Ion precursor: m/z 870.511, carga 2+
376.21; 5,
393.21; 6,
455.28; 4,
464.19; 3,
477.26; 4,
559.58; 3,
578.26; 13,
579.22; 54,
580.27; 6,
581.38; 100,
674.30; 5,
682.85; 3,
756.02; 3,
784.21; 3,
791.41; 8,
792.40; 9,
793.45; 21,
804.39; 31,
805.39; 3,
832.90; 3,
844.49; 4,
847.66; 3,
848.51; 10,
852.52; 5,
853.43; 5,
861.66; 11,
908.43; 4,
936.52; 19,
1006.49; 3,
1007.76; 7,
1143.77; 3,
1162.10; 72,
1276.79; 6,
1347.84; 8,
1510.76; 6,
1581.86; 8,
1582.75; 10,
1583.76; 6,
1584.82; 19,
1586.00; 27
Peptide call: (+229.16)-YADK(+229.16)PETTK(+229.16) 0.99
Molecular formula: C70[13C]12H133N14[15N]3O23 | Monoisotopic mass: 1739.0074 Da | Intensity explained: 66% | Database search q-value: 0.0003 | Specificity: one end was not made by the enzyme | Order not shown by the fragments: P5-E6
Fragment matches: y1 = 376.21; b1 = 393.21; b2 = 464.19; y2 = 477.26; y3 = 578.26; b3 = 579.22; b3 M+1 = 580.27; y6(2+) = 581.38; b8(2+) = 682.85; y5 = 804.39; y5 M+1 = 805.39; p-18(2+) = 861.66; b4 = 936.52; y6-18 = 1143.77; y6 = 1162.10; y7 = 1276.79; y8 = 1347.84

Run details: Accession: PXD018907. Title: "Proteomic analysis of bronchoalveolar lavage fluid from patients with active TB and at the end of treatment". Source species: Homo sapiens. Sample conditions: material: bronchoalveolar lavage fluid supernatant; mixed groups: active TB pretreatment and end of treatment in one TMT set; extract: albumin and IgG depleted, C18 StageTip fractionated peptides; fraction: fraction 5. The protease here was trypsin. Instrument = Orbitrap Fusion Lumos; fragmentation = CID. Fragments were measured at unit resolution, so match them within 0.5 m/z.